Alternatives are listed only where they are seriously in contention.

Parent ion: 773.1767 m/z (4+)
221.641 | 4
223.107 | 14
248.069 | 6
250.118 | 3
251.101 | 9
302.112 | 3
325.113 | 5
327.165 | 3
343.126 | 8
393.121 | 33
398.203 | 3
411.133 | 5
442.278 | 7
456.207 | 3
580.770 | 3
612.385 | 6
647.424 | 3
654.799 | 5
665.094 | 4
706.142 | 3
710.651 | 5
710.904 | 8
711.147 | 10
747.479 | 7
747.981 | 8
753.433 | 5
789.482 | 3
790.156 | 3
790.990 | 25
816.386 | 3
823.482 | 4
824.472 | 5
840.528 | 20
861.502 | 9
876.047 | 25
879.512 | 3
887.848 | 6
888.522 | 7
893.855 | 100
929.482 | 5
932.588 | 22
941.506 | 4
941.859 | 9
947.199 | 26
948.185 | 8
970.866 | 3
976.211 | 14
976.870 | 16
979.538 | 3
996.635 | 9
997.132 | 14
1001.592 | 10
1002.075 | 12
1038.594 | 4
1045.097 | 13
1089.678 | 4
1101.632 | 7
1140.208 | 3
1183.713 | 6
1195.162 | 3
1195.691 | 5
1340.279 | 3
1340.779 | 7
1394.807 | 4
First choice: YSC[+57.0215]PSESTWKLAVSSLLRVLSIGLPVAR
Estimated probability: 99%
Mods: carbamidomethylation on C3
Formula: C139H229N37O40S
Calculated mass: 3088.6743 Da
Error: +1.1 ppm
Bonds covered: 16 of 27
Order taken from the database: S5-E6, S15-L16, L17-I22, G23-L24, P25-R28
What each peak is: y_4^2+ 221.641 | a_2 223.107 | internal-SC[+57.0215] 248.069 | b_2 251.101 | b_3-18 393.121 | b_3 411.133 | y_4 442.278 | y_6 612.385 | y_12^2+ 647.424 | y_26^4+ 710.651 | y_26^4+ 13C 710.904 | y_26^4+ 13C2 711.147 | y_14^2+ 747.479 | y_14^2+ 13C 747.981 | y_22^3+ 789.482 | y_15^2+ 790.990 | y_16^2+ 840.528 | y_24^3+ 861.502 | y_17^2+ 876.047 | y_25^3+ 893.855 | y_18^2+ 932.588 | y_26^3+ 947.199 | y_27^3+ 976.211 | y_19^2+ 996.635 | y_19^2+ 13C 997.132 | y_20^2+ 1089.678 | y_21^2+ 1140.208 | y_22^2+ 1183.713 | y_25^2+ 1340.279 | y_25^2+ 13C 1340.779

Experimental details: Sample organism: Homo sapiens. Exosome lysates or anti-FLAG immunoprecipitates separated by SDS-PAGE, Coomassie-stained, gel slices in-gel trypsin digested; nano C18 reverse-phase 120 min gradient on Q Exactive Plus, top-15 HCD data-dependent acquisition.